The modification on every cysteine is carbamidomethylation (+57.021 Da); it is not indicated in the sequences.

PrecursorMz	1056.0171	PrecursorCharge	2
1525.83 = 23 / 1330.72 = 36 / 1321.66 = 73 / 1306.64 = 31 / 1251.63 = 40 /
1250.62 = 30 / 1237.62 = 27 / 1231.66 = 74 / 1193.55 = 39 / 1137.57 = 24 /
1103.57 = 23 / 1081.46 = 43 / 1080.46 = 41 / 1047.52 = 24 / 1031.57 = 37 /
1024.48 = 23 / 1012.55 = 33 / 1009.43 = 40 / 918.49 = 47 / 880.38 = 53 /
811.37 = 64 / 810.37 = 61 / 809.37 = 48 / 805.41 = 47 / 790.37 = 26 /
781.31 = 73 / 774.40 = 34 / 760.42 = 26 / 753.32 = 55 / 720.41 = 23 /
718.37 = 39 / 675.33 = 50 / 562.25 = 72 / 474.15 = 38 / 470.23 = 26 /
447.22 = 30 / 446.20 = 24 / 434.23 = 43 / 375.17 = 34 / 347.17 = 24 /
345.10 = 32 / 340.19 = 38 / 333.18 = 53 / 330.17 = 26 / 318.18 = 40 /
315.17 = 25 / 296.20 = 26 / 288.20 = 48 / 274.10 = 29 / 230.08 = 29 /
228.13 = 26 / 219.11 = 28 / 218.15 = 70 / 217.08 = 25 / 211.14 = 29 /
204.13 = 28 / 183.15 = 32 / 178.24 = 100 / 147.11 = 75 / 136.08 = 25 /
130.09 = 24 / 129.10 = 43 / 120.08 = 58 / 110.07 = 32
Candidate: FASEGANIAFTDLVIDENGK - 0.99
PTMs: none; Molecular formula: C93H143N23O33; Calculated monoisotopic mass: 2110.0219 Da; Cleavages seen: 10 of 19; From protein: 3-oxoacyl-[acyl-carrier-protein] reductase (fabG, A0A2M8M3H7); Protein's organism: Prevotella intermedia; Precursor neutral mass: 2110.020 Da
What each peak is:
immonium F 120.08
y1-H2O 129.10
y1-NH3 130.09
y1 147.11
y2 204.13
b2 219.11
internal SEG 274.10
y3 318.18
internal TDL 330.17
y4 447.22
y5 562.25
y6 675.33
y7 774.40
b8 790.37
y11 1250.62
y11 iso1 1251.63
y12 1321.66

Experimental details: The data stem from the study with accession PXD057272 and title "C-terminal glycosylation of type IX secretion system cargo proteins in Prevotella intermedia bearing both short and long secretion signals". This one is from Prevotella intermedia ATCC 25611 = DSM 20706. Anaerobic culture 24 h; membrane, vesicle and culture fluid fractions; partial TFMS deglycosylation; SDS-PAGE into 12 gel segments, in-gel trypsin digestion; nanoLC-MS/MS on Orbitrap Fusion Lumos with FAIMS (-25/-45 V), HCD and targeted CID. Recorded for this sample: strain: ATCC 25611; medium: brain-heart infusion and tryptic soy broth with hemin, vitamin K and cysteine; time: 24 h growth. Protease for the digest: trypsin. What were the spectra measured on? Orbitrap Fusion Lumos.